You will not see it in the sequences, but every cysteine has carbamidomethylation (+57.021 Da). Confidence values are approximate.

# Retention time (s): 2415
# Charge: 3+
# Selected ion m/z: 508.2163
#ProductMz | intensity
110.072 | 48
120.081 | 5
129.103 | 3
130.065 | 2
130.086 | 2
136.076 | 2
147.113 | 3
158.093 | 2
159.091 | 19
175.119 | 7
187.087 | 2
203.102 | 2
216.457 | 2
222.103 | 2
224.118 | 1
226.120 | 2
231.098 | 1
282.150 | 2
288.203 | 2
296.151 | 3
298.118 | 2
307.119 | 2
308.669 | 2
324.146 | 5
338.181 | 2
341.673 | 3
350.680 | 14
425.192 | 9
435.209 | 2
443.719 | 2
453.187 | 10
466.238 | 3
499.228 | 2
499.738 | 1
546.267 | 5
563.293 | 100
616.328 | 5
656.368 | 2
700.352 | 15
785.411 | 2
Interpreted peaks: -
Shortlist: unknown

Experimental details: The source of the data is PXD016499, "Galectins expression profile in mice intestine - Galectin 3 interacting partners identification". Sample organism: Mus musculus. Sample conditions: strain: C57BL/6; material: jejunum enterocytes. Proteins were proteolysed with trypsin. Fragmentation = HCD.